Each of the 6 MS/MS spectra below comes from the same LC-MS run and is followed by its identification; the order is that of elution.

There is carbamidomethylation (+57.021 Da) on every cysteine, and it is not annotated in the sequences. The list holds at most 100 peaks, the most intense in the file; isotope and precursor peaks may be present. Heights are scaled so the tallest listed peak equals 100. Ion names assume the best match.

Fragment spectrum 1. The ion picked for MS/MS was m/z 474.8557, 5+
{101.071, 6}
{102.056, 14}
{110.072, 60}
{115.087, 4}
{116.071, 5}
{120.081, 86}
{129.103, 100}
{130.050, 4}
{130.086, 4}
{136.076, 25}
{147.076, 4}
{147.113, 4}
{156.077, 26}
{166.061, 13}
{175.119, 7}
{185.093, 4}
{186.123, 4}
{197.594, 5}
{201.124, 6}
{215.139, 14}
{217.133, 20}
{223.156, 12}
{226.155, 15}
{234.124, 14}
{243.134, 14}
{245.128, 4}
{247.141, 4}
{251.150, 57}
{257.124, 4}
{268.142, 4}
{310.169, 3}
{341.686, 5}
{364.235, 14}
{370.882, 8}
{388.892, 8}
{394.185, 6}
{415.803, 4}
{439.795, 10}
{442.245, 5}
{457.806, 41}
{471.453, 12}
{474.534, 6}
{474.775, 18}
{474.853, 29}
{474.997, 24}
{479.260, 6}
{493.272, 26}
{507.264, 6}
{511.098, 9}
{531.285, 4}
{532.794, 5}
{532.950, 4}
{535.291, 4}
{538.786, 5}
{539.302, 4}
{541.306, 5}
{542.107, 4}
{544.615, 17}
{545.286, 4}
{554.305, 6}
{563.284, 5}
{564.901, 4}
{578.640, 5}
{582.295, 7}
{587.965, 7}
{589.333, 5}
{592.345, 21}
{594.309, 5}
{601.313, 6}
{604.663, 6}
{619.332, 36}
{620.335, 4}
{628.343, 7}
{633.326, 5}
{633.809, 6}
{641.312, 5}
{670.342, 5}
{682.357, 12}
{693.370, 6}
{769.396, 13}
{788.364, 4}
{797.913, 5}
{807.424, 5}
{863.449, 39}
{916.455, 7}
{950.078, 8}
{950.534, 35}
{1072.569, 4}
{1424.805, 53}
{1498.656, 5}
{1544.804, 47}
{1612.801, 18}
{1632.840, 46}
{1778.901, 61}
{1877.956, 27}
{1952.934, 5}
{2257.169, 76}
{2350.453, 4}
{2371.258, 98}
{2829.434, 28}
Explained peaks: y1 156.077; y2 257.124; y3 394.185; y3^2 197.594; y5 619.332; y5^2 310.169; y7 863.449; y13 1544.804; y14^3 544.615; y15 1778.901; y16 1877.956; y19 2257.169; b2 251.150; b3 364.235; b4 493.272; b4^2 247.141; b5 592.345; y5-H2O 601.313; y14-H2O^2 807.424; a2 223.156; precursor-NH3^5 471.453; precursor^5 474.853; internal SP 185.093; internal GK 186.123; internal LE-CO 215.139; internal PF-CO 217.133; internal KP 226.155; internal LE 243.134; internal PF 245.128; internal HLEV 479.260; imm E 102.056; imm H 110.072; imm F 120.081; y5+i 620.335
Assignment: LHLEVFSPRNEGKPFPKHTH [secure]
Modifications: none | Formula: C109H164N32O28 | Calculated monoisotopic mass: 2369.2393 Da | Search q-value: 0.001 | Organism: Mus musculus | Observed mass: 2369.242 Da

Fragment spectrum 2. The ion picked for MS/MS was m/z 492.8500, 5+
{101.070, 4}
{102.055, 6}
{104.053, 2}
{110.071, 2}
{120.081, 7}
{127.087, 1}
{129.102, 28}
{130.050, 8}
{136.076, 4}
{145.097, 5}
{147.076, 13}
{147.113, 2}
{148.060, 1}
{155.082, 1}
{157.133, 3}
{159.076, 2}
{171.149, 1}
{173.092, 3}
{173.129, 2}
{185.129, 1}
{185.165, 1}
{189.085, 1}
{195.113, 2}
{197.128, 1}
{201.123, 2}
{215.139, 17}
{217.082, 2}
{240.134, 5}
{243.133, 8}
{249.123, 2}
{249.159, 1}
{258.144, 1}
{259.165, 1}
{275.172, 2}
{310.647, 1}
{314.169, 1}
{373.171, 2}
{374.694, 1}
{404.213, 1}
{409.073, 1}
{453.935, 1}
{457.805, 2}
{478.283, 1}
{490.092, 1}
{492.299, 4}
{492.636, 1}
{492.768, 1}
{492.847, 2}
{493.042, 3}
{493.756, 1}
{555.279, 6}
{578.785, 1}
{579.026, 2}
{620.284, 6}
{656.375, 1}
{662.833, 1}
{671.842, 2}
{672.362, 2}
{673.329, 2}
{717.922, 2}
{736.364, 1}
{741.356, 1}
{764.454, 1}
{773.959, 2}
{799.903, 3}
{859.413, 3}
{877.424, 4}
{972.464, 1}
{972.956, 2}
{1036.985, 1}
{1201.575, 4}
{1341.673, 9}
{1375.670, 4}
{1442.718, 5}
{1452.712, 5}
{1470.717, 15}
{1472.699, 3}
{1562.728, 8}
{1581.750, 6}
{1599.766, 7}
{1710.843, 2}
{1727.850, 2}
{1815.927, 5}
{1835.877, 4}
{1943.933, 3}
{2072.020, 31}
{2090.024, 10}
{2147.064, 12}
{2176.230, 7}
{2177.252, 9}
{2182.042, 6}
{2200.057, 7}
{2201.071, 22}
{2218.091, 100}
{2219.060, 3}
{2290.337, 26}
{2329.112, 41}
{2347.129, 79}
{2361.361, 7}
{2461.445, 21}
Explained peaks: y1 147.076; y2 275.172; y3 404.213; y5 620.284; y5^2 310.647; y6^2 374.694; y7 877.424; y13 1562.728; y18 2147.064; y19 2218.091; y20 2347.129; b2 243.133; b3 314.169; y1-NH3 130.050; y2-NH3 258.144; y7-H2O 859.413; y19-NH3 2201.071; y20-H2O 2329.112; a2 215.139; precursor^5 492.847; internal AL-CO 157.133; internal LS-CO 173.129; internal AL 185.129; internal SE-CO 189.085; internal LS 201.123; internal SE 217.082; imm Q 101.070; imm E 102.055
Assignment: LEALSVREAREEAEEKSEEKQ [probable]
Modifications: none | Formula: C101H170N30O41 | Calculated monoisotopic mass: 2459.2140 Da | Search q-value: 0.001 | Organism: Mus musculus | Observed mass: 2459.214 Da

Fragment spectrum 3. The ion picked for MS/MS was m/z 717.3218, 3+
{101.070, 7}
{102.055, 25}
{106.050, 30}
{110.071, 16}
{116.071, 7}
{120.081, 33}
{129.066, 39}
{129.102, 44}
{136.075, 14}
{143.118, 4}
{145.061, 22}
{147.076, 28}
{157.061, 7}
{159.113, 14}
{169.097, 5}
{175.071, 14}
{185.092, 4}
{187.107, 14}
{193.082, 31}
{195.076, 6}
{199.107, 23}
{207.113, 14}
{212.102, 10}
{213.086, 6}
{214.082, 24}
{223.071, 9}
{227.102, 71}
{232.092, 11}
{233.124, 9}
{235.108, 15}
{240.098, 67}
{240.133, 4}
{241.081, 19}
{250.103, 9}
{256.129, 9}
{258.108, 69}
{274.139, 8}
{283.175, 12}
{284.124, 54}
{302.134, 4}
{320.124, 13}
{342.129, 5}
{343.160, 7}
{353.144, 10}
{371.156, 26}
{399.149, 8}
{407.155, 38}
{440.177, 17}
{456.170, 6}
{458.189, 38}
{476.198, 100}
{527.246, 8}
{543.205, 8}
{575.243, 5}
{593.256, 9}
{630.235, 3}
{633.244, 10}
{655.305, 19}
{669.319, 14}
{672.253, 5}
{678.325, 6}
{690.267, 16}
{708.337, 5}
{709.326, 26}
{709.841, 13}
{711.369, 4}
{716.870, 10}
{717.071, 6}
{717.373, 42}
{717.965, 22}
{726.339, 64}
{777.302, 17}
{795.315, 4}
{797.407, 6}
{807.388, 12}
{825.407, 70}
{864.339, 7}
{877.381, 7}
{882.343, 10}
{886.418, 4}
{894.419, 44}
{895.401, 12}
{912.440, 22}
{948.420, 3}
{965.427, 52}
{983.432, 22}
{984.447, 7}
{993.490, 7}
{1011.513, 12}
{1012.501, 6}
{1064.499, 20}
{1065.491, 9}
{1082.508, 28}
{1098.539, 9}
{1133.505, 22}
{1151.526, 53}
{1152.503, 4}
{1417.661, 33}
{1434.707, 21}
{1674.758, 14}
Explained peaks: y1 106.050; y2 193.082; y3 250.103; y5 476.198; y8 795.315; y9 882.343; b2 258.108; b6 669.319; b9 983.432; b10 1082.508; b13^2 678.325; b16 1674.758; y2-H2O 175.071; y3-H2O 232.092; y5-H2O 458.189; y7-H2O 630.235; y8-H2O 777.302; y9-H2O 864.339; b2-H2O 240.098; b2-NH3 241.081; b9-H2O 965.427; b10-H2O 1064.499; b11-H2O 1151.526; a1 102.055; internal SVS-H2O 256.129; internal SVS 274.139; internal PGK 283.175; internal PEG 284.124; internal FGD 320.124; internal DPE 342.129; internal PEGS 371.156; internal GDPE 399.149; internal SFGD 407.155; internal PGKED 527.246; internal PGKEDQ 655.305; imm Q 101.070; imm F 120.081
Assignment: EQPGKEDQAVSVSFGDPEGSS [secure]
Modifications: none | Formula: C89H136N24O38 | Calculated monoisotopic mass: 2148.9447 Da | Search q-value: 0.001 | Observed mass: 2148.944 Da

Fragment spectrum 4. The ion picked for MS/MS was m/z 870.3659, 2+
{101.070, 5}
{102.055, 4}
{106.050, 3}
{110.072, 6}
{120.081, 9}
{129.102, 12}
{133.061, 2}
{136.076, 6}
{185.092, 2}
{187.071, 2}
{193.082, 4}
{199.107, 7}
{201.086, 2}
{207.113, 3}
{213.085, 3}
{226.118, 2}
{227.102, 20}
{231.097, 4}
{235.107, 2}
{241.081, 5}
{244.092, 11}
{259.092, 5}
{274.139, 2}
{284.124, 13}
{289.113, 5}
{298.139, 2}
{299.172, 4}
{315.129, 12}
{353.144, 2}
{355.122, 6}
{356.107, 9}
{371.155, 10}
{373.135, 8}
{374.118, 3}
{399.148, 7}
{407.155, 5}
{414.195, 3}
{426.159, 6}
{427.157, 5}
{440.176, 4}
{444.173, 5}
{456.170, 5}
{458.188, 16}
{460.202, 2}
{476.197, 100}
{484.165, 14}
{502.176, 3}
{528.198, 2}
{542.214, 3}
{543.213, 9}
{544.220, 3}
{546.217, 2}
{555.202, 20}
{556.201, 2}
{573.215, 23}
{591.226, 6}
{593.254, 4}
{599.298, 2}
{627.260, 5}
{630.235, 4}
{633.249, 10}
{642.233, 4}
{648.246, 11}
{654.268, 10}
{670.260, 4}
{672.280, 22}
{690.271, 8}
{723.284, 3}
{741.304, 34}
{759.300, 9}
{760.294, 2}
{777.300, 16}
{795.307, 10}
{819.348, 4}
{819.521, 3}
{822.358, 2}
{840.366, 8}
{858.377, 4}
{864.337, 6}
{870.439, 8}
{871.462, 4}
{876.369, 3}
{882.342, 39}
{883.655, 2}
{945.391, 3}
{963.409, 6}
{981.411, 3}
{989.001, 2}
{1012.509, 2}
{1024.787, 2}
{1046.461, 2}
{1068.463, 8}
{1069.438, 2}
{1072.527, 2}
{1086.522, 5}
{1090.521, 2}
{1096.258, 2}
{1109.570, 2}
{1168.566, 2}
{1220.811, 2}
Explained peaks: y1 106.050; y2 193.082; y5 476.197; y6 591.226; y7 648.246; y8 795.307; y9 882.342; y10 981.411; b2 259.092; b3 374.118; b4 502.176; b5 573.215; b6 672.280; b8 858.377; y5-H2O 458.188; y7-H2O 630.235; y8-H2O 777.300; y9-H2O 864.337; y10-H2O 963.409; b2-H2O 241.081; b3-H2O 356.107; b4-H2O 484.165; b5-H2O 555.202; b6-H2O 654.268; b7-H2O 741.304; b8-H2O 840.366; a1 102.055; a2 231.097; internal DP-CO 185.092; internal EG 187.071; internal PE-CO 199.107; internal SF-CO 207.113; internal DP 213.085; internal PE 227.102; internal SF 235.107; internal DQ 244.092; internal SVS 274.139; internal PEG 284.124; internal QAV 299.172; internal DQA 315.129; internal EDQ-H2O 355.122; internal PEGS 371.155; internal EDQ 373.135; internal GDPE 399.148; internal SFGD 407.155; internal DQAV 414.195; internal EDQA 444.173; imm Q 101.070; imm F 120.081; b5-H2O+i 556.201
Assignment: EEDQAVSVSFGDPEGSS [secure]
Modifications: none | Formula: C71H106N18O33 | Calculated monoisotopic mass: 1738.7170 Da | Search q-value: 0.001 | Observed mass: 1738.717 Da

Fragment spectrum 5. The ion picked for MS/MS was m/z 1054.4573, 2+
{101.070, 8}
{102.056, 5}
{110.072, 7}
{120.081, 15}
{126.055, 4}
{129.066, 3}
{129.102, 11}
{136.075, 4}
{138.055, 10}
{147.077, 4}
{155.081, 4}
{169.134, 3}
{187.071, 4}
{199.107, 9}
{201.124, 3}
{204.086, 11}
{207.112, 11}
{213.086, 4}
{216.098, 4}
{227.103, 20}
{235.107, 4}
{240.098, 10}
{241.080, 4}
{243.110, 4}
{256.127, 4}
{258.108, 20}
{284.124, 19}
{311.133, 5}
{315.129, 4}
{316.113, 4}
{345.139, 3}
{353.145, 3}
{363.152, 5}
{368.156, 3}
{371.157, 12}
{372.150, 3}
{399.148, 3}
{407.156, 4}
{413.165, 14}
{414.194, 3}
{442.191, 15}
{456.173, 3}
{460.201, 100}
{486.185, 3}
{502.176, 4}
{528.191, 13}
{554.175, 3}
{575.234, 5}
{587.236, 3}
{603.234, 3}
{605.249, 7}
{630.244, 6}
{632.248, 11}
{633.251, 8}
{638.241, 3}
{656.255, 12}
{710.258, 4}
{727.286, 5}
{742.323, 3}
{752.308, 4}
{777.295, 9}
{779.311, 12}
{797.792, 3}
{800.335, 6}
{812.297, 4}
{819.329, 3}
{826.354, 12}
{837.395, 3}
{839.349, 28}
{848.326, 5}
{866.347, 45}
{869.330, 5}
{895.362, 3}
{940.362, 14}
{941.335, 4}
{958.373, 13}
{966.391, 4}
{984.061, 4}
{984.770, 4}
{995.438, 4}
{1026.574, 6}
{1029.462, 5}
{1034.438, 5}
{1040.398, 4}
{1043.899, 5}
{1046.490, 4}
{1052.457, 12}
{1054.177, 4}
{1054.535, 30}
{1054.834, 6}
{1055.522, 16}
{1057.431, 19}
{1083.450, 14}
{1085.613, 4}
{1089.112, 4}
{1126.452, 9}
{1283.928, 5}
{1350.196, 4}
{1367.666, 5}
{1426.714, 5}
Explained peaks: y4 363.152; y7 605.249; y8 752.308; y9 839.349; b2 258.108; b10 1083.450; y3-H2O 216.098; y4-H2O 345.139; y7-H2O 587.236; b2-H2O 240.098; b2-NH3 241.080; b9-H2O 966.391; a1 102.056; imm Q 101.070; imm F 120.081
Assignment: EQPGEEDQAVSVSFGGQEGSA [probable]
Modifications: none | Formula: C86H130N24O38 | Calculated monoisotopic mass: 2106.8978 Da | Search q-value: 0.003 | Organism: Mus musculus | Observed mass: 2106.900 Da

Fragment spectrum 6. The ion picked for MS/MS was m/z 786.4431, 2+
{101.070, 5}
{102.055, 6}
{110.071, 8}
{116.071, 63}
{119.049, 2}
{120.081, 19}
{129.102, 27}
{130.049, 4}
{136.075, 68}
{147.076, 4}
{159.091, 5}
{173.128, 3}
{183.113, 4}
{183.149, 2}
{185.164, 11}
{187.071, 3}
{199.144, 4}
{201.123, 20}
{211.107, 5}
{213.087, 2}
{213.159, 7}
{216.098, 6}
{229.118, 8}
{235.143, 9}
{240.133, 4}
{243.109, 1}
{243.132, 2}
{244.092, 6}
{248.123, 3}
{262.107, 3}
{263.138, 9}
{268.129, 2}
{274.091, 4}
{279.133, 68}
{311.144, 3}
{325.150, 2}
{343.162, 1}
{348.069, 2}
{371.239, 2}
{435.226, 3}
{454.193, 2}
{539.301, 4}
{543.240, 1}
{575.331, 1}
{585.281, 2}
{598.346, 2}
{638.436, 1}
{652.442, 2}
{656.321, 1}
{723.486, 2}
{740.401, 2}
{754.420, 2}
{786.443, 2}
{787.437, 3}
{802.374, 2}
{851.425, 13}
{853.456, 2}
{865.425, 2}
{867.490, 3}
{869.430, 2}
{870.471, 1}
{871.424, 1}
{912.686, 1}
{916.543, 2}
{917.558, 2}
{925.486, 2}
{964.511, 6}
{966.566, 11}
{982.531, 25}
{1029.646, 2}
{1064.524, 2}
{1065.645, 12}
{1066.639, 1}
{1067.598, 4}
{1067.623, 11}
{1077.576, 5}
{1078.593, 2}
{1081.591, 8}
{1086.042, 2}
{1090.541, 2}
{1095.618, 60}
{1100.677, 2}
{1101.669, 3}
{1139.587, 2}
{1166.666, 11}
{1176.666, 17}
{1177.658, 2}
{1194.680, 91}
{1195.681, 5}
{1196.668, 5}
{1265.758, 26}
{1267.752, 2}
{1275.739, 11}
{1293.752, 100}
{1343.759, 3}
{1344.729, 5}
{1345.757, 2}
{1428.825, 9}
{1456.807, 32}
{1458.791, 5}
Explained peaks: y1 116.071; y2 279.133; y9 1029.646; y10 1100.677; y13 1343.759; b2 229.118; b4 343.162; b6 543.240; b7 656.321; b9^2 435.226; b10 982.531; b11 1095.618; b12 1194.680; b13 1293.752; b14 1456.807; b2-H2O 211.107; b3-H2O 268.129; b4-H2O 325.150; b5-H2O 454.193; b9-H2O 851.425; b10-H2O 964.511; b11-NH3 1078.593; b11-H2O^2 539.301; b12-H2O 1176.666; b13-H2O 1275.739; a1 102.055; a2 201.123; a11 1067.623; a13 1265.758; a14 1428.825; precursor^2 786.443; internal LV-CO 185.164; internal GE 187.071; internal VV 199.144; internal LV 213.159; internal VY-CO 235.143; internal GGE 244.092; internal VY 263.138; imm Y 136.075; b12+i 1195.681
Assignment: EVGGEALGRLLVVYP [secure]
Modifications: none | Formula: C72H118N18O21 | Calculated monoisotopic mass: 1570.8719 Da | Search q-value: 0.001 | Observed mass: 1570.872 Da

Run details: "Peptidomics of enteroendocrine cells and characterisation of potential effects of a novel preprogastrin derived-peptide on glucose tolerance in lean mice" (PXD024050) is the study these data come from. Sample source (organism): Mus musculus. Note that the peptides were measured with no protease digestion. MS used: Q Exactive.